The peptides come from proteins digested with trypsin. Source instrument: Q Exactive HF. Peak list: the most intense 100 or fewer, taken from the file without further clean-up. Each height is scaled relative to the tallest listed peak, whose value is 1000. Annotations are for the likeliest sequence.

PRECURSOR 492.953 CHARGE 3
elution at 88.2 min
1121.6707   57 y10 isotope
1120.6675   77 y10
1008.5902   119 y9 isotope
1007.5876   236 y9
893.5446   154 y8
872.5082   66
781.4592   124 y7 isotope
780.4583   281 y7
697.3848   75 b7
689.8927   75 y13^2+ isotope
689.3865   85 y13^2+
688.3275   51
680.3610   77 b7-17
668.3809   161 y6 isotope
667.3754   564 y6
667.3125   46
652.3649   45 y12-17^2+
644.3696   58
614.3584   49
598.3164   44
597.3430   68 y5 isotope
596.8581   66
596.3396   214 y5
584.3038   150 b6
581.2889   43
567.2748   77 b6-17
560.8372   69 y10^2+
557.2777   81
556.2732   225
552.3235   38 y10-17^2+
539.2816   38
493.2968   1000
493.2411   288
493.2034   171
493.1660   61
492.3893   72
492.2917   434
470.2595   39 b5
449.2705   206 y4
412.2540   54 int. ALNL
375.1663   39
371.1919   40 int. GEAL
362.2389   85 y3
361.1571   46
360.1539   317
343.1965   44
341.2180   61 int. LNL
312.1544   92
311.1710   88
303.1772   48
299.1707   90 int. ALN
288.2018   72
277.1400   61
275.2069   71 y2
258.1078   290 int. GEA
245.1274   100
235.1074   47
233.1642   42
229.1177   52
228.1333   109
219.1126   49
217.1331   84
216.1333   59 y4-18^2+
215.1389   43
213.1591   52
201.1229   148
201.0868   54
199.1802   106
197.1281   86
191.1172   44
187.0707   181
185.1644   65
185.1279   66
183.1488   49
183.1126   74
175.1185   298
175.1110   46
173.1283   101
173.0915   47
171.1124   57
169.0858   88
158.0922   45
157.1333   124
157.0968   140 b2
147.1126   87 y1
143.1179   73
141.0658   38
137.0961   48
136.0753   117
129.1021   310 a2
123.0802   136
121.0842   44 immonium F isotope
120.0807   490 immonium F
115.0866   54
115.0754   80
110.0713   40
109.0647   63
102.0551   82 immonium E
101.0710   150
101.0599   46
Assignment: VGEALNLLAFSSKK
How sure: confident
Calculated monoisotopic mass: 1475.8348 Da | Cleavages seen: 12 of 13 | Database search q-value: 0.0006 | Measured neutral mass: 1475.837 Da